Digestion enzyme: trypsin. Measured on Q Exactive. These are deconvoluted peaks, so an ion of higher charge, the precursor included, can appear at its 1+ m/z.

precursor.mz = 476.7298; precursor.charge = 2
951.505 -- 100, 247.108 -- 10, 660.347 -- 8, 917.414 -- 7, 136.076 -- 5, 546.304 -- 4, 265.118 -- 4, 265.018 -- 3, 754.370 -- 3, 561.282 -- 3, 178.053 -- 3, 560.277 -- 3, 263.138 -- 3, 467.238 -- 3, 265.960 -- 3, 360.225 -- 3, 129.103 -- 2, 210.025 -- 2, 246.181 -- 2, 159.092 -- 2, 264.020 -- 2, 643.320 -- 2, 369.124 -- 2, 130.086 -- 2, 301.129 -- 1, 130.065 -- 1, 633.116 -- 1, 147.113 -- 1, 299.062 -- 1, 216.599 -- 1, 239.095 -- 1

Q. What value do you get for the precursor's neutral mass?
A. 951.445 Da, which is the difference m/z − 1.00728 multiplied by 2.

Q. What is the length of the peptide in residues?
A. It contains 7 residues.

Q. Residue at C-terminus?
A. K = lysine.

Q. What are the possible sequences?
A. EYNWNVK, probability 0.99

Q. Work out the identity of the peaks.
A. 660.347: y5, 136.076: Y immonium, 546.304: y4, 265.118: a2, 360.225: y3, 129.103: y1-H2O, 246.181: y2, 159.092: W immonium, 643.320: y5-NH3, 130.086: y1-NH3, 147.113: y1

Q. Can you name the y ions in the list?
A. y1, y2, y3, y4 and y5.

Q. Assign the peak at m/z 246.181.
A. The ion observed at m/z 246.181 is y2. It represents the last 2 residues (VK), charge 1+.

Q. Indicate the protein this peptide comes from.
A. RNA polymerase II-associated factor 1 homolog (PAF1, Q8N7H5), residues 294 to 300.